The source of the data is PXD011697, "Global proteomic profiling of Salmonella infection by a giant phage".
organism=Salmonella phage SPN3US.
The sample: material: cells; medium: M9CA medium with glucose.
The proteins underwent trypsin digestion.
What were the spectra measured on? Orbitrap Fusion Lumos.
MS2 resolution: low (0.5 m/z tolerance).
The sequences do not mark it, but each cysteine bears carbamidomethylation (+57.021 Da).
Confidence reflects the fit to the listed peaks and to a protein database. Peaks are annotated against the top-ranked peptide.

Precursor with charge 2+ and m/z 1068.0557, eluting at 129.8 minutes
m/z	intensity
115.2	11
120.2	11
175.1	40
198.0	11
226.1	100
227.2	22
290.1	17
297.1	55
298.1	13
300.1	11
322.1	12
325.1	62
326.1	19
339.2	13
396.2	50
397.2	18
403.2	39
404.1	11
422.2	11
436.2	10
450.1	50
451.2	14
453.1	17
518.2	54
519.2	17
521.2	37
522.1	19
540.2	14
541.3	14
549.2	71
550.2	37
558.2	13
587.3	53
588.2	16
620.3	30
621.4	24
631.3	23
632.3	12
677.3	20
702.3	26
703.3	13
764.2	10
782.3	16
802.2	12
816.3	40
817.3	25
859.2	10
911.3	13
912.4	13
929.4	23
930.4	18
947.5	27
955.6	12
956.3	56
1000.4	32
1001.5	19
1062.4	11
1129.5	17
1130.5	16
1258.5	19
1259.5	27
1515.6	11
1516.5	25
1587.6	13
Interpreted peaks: 175.1: y1; 290.1: y2; 322.1: b3; 403.2: y3; 404.1: y3 M+1; 422.2: a4; 450.1: b4; 451.2: b4 M+1; 518.2: y4; 519.2: y4 M+1; 521.2: a5; 549.2: b5; 620.3: b6; 631.3: y5; 632.3: y5 M+1; 677.3: b7; 702.3: y6; 703.3: y6 M+1; 764.2: b8; 816.3: y7; 817.3: y7 M+1; 929.4: y8; 956.3: y18^2; 1000.4: y9; 1001.5: y9 M+1; 1129.5: y10; 1258.5: y11; 1515.6: y14
Leading candidate: (-18.01)-EIPQVAGSLEEALNALDLDR, more likely than not, 70%
Measured neutral mass: 2134.097 Da